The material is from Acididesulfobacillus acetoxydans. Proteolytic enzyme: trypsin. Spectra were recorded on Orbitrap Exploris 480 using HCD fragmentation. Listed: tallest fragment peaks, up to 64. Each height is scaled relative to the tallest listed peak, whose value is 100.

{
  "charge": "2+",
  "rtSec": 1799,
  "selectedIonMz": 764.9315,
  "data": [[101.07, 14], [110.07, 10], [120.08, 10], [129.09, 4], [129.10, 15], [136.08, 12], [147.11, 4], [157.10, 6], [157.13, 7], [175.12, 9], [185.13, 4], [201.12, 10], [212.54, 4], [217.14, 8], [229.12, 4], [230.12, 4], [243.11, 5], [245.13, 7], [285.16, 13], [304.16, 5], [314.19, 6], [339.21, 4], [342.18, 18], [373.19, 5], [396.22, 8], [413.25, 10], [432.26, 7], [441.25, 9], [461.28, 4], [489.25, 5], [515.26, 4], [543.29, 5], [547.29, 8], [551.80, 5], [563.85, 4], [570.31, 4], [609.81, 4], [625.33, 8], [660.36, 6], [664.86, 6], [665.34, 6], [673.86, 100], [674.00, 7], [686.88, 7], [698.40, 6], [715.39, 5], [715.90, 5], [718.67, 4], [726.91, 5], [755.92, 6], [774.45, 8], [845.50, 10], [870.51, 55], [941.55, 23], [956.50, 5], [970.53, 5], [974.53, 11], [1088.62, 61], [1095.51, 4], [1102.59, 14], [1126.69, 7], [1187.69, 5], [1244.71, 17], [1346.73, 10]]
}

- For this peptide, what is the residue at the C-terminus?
  K, that is, lysine.

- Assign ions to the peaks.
  - Q immonium, 101.07
- F immonium, 120.08
- a2, 129.10
- y1, 147.11
- b2, 157.10
- internal ID-CO, 201.12
- internal ID, 229.12
- internal GQG, 243.11
- b3, 285.16
- a4, 314.19
- b4, 342.18
- a5, 413.25
- y3, 432.26
- b5, 441.25
- y4, 547.29
- b6-H2O, 570.31
- y5, 660.36
- y12++, 686.88
- y13++, 715.39
- parent-H2O++, 755.92
- y7, 870.51
- y8, 941.55
- y9, 1088.62
- y10, 1187.69
- y11, 1244.71

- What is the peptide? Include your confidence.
  VGQGVFAPLIDREK (confidence 0.99)

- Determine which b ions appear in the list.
  b2, b3, b4 and b5.

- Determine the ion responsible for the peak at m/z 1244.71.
  Peak at m/z 1244.71, assigned y11: the last 11 residues (GVFAPLIDREK), charge 1+.

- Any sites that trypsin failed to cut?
  1, on the C-terminal side of R12.

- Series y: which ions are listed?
  y1, y3, y4, y5, y7, y8, y9, y10, y11, y12 and y13.